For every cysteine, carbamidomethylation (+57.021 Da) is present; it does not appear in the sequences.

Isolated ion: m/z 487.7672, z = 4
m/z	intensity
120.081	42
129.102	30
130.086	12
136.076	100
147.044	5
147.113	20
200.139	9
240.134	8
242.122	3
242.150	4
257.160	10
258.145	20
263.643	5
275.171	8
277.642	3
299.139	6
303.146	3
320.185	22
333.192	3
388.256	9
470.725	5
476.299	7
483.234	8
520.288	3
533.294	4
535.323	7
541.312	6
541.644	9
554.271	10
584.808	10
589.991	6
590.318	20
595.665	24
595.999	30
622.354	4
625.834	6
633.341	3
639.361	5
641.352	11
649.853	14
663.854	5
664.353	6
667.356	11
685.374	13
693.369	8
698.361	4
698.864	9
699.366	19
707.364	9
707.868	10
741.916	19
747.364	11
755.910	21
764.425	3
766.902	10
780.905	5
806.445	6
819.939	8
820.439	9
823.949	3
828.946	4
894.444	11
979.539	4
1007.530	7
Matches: {"YYRAILERNFSFLQK": "99%"}
PTMs: none | Calculated monoisotopic mass: 1947.0367 Da | Precursor mass error: +1.6 ppm | Share of listed intensity explained: 65% | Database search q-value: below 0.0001 | Taxon: Trichoplusia ni | Observed mass: 1947.040 Da
Matched peaks: 147.113 (y1), 275.171 (y2), 388.256 (y3), 535.323 (y4), 622.354 (y5), 520.288 (y8^2), 584.808 (y9^2), 641.352 (y10^2), 541.312 (y13^3), 595.665 (y14^3), 483.234 (b3), 242.122 (b3^2), 554.271 (b4), 277.642 (b4^2), 667.356 (b5), 533.294 (b8^2), 590.318 (b9^2), 663.854 (b10^2), 707.364 (b11^2), 780.905 (b12^2), 129.102 (y1-H2O), 130.086 (y1-NH3), 257.160 (y2-H2O), 258.145 (y2-NH3), 698.361 (b11-H2O^2), 698.864 (b11-NH3^2), 299.139 (a2), 639.361 (a5), 242.150 (internal LQ), 120.081 (immonium F), 136.076 (immonium Y), 541.644 (y13^3 M+1), 595.999 (y14^3 M+1), 664.353 (b10^2 M+1), 707.868 (b11^2 M+1)

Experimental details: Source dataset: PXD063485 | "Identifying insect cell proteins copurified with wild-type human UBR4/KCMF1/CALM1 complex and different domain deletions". The sample under study is from Trichoplusia ni. The protein sample was treated with trypsin for digestion. Fragment spectra were generated by HCD and measured on Orbitrap Exploris 480.